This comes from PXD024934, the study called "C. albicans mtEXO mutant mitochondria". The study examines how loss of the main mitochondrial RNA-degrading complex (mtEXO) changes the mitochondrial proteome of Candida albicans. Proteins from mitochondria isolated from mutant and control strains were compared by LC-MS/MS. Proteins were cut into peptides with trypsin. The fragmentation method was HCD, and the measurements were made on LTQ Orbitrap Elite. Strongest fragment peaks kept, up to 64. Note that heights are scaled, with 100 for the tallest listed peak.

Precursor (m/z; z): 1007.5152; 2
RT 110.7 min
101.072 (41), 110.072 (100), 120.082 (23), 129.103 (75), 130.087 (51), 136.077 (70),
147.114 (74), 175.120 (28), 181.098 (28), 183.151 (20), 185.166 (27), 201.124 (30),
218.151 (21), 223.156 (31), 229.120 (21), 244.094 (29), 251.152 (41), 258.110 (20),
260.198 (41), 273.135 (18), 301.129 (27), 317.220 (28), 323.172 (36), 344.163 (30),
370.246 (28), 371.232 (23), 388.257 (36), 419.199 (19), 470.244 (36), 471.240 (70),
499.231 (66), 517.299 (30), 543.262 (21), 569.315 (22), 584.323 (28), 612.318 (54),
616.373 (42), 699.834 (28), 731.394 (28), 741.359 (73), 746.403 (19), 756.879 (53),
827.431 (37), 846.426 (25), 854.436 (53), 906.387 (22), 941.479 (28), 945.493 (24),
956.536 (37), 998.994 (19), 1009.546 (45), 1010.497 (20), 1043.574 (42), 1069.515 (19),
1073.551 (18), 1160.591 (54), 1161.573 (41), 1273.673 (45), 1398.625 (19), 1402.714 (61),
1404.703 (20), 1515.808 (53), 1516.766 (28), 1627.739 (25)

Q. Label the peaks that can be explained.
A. y1 = 147.114; y2 = 260.198; y3 = 388.257; y4 = 517.299; y5 = 616.373; y6 = 731.394; y7 = 846.426; y8 = 945.493; y9 = 1073.551; y10 = 1160.591; y11 = 1273.673; y12 = 1402.714; y13 = 1515.808; b4 = 499.231; b5 = 612.318; b6 = 741.359; b7 = 854.436; b8 = 941.479; b8++ = 471.240; b12++ = 699.834; y1-H2O = 129.103; y1-NH3 = 130.087; y3-H2O = 370.246; y3-NH3 = 371.232; b2-H2O = 181.098; b3-H2O = 344.163; a5 = 584.323; p-NH3++ = 998.994; internal-LS = 201.124; internal-HL-CO = 223.156; internal-VE = 229.120; internal-HL = 251.152; internal-EQ = 258.110; internal-YH-CO = 273.135; internal-YH = 301.129; internal-YHLE = 543.262; Imm-Q = 101.072; Imm-H = 110.072; Imm-Y = 136.077

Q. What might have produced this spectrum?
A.
1) PTYHLELSQVDDVEQLK	confident

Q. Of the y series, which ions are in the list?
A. y1, y2, y3, y4, y5, y6, y7, y8, y9, y10, y11, y12 and y13.

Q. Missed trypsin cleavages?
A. None were missed.